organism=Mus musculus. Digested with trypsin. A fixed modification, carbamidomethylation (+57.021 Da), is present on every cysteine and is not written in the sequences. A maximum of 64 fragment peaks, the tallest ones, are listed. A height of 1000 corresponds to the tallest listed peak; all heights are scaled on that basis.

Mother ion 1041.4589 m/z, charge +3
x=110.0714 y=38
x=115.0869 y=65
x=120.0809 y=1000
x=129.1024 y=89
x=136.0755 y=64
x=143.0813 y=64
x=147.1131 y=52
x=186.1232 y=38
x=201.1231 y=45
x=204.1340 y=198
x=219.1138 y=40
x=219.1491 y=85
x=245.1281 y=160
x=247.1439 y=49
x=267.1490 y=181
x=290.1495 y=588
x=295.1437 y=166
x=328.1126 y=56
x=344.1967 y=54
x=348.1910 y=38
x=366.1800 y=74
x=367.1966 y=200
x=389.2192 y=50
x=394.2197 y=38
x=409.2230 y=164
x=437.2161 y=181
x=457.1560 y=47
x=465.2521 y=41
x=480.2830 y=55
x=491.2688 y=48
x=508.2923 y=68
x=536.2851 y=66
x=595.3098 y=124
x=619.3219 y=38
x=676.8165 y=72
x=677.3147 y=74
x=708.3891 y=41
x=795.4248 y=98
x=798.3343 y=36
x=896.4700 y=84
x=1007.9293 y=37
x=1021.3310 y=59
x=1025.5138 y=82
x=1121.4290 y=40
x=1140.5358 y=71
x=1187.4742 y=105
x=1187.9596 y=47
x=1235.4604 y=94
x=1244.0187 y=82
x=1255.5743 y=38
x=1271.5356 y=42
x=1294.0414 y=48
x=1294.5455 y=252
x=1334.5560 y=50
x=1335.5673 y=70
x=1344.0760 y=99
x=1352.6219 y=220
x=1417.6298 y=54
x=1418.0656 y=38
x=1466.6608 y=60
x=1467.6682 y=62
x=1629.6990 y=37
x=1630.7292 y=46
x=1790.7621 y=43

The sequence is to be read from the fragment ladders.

Precursor m/z = 1041.4589, charge = 3+, neutral mass = 3121.355 Da.

y series from the C-terminal end, starting value H2O + H+ (19.018):
y1 147.1131: +128.0953 = K
y2 204.1340: +57.0209 = G
y3 367.1966: +163.0626 = Y
y4 480.2830: +113.0864 = L/I
y5 595.3098: +115.0268 = maybe D
y6 708.3891: +113.0793 = L/I
y7 795.4248: +87.0357 = S
y8 896.4700: +101.0452 = T
y9 1025.5138: +129.0438 = E
y10 1140.5358: +115.0220 = D
y11 1255.5743: +115.0385 = D
y12 1352.6219: +97.0476 = P
y13 1466.6608: +114.0389 = N
Between the last y ion and the whole peptide (MH+): 1655.70 = an unread stretch

b ladder as read from the N-terminus, with a proton (1.007) as the base:
b2 143.0813: +142.0740 = maybe A + A
b3 290.1495: +147.0682 = F
b4 437.2161: +147.0666 = F
b5 536.2851: +99.0690 = V

Given the precursor mass, the b ion at 536.2851 and the y ion at 1466.6608 break bonds that are 1120.42 apart: an unread stretch

The steps fix [142.0740 Da]FFV[1120.42 Da]NPDDETSL[115.0268 Da]LYGK, where a mass stands for residues that they leave open. L is written for L/I.

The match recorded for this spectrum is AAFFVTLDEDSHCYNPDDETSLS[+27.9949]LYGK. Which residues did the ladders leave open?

142.0740 = AA (calculated 142.074)
1120.42 = TLDEDSHC[+57.0215]Y (calculated 1120.413)
115.0268 = S[+27.9949] (calculated 115.027)
The whole peptide comes to 3121.350 Da, against 3121.355 measured.

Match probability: 0.90
Ions assigned: immonium H 110.07; a2 115.09; immonium F 120.08; y1-H2O 129.10; immonium Y 136.08; b2 143.08; y1 147.11; y2-H2O 186.12; internal-VT 201.12; y2 204.13; internal-AF 219.11; internal-FV-CO 219.15; internal-FV 247.14; internal-FF-CO 267.15; b3 290.15; internal-FF 295.14; internal-PDD 328.11; internal-FVT 348.19; internal-AFF 366.18; y3 367.20; a4 409.22; b4 437.22; internal-PDDE 457.16; internal-AFFV 465.25; y4 480.28; a5 508.29; b5 536.29; y5 595.31; b6-H2O 619.32; y12 2+ 676.82; y12 2+ iso1 677.31; y6 708.39; y7 795.42; y8 896.47; y9 1025.51; y10 1140.54; y11 1255.57; y22 2+ 1294.04; y23-H2O 2+ 1334.56; y12 1352.62; y13 1466.66; y13 iso1 1467.67